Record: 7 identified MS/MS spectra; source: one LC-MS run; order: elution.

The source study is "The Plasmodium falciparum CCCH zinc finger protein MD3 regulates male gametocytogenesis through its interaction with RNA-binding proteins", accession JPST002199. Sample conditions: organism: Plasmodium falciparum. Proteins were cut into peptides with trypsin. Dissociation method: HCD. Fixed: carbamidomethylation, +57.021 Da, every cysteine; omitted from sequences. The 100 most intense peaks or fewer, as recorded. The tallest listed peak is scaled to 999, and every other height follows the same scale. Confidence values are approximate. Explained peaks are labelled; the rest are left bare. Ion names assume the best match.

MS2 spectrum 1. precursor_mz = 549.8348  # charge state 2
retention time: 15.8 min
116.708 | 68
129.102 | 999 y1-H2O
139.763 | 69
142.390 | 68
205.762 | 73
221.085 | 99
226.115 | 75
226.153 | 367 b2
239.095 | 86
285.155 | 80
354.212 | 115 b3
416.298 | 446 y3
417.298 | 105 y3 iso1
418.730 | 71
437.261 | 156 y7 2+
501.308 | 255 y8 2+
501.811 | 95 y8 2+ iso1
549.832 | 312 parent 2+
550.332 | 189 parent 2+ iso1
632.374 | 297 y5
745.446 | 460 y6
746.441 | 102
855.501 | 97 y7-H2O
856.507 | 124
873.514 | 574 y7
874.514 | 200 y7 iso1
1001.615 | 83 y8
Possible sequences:
1) PKQITDIRK - 0.99
Elemental formula: C48H87N15O14
Calculated monoisotopic mass: 1097.6557 Da

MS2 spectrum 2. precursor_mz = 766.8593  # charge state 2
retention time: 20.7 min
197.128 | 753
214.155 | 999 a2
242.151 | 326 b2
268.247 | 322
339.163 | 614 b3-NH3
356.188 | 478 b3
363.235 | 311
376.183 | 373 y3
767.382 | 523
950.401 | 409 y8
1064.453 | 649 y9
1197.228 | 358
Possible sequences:
1) QININTNNNMDNK - 0.90
Elemental formula: C60H101N21O24S
Calculated monoisotopic mass: 1531.7049 Da

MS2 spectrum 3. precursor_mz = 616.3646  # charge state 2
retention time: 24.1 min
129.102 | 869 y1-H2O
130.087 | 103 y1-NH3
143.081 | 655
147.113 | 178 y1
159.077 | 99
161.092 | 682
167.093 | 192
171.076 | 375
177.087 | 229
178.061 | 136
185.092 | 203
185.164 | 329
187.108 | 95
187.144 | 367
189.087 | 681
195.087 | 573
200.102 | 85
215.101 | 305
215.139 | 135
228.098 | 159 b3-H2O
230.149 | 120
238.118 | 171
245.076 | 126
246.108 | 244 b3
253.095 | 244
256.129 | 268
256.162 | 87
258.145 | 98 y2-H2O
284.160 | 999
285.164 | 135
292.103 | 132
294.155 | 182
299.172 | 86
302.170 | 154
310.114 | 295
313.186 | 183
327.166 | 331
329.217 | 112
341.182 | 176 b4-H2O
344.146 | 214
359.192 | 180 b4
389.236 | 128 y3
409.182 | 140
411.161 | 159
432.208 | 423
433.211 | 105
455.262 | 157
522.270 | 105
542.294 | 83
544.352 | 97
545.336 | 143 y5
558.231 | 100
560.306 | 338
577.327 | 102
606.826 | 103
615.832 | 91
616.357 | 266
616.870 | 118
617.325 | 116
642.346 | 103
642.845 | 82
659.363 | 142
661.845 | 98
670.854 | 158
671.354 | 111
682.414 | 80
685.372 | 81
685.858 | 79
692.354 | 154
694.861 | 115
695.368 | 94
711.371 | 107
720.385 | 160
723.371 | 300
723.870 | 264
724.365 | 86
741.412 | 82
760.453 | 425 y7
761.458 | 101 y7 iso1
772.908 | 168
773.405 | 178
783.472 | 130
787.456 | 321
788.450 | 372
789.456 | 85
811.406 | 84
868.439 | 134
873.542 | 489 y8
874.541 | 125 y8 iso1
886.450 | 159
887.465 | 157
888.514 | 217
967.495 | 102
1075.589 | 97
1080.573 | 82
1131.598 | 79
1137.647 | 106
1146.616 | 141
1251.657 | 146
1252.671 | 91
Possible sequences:
1) SGTIISKGVLEK - 0.90
Elemental formula: C54H98N14O18
Calculated monoisotopic mass: 1230.7184 Da

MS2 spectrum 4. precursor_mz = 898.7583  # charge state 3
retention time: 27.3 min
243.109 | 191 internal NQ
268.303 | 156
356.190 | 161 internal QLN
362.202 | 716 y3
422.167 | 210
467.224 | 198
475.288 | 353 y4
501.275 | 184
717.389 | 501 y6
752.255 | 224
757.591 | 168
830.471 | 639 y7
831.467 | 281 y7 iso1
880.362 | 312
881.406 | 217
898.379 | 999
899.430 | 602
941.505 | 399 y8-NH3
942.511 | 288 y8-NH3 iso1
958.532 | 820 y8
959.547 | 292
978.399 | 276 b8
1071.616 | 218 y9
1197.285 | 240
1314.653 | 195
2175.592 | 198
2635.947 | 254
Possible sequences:
1) NKNYDNNDLDDTNSIQLNQISQK - 0.90
Elemental formula: C110H176N34O45
Calculated monoisotopic mass: 2693.2529 Da

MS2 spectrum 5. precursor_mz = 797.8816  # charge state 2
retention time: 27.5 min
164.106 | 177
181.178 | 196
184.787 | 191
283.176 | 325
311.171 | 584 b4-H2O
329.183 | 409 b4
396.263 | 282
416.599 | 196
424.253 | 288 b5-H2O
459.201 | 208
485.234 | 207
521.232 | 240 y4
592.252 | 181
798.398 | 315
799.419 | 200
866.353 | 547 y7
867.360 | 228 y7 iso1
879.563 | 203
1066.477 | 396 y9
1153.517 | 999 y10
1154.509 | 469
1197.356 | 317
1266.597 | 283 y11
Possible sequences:
1) LGGTISSISEEEMNK - 0.90
Elemental formula: C65H111N17O27S
Calculated monoisotopic mass: 1593.7556 Da

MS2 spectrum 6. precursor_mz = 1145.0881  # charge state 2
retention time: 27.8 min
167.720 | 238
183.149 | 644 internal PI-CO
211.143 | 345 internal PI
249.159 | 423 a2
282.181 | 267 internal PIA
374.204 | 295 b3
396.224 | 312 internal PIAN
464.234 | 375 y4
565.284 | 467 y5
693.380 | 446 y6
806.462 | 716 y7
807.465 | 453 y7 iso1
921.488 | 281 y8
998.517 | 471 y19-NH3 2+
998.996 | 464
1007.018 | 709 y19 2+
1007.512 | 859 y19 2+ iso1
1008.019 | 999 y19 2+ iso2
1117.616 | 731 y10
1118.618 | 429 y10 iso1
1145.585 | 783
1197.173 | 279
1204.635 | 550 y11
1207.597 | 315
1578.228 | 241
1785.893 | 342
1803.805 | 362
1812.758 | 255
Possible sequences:
1) LYPIANGNNQSPVDIKTSETK - 0.90
Elemental formula: C99H161N27O35
Calculated monoisotopic mass: 2288.1648 Da

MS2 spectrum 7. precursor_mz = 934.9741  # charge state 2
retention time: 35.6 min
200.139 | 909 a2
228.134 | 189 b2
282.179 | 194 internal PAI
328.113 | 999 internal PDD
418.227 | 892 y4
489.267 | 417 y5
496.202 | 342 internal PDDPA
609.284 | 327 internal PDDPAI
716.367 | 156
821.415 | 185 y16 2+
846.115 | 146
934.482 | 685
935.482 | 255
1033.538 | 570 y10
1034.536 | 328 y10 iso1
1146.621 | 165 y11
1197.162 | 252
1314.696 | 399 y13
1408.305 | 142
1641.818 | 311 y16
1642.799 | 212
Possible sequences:
1) NIPDDPAIVSMNIAPSSK - 0.90
Elemental formula: C80H133N21O28S
Calculated monoisotopic mass: 1867.9350 Da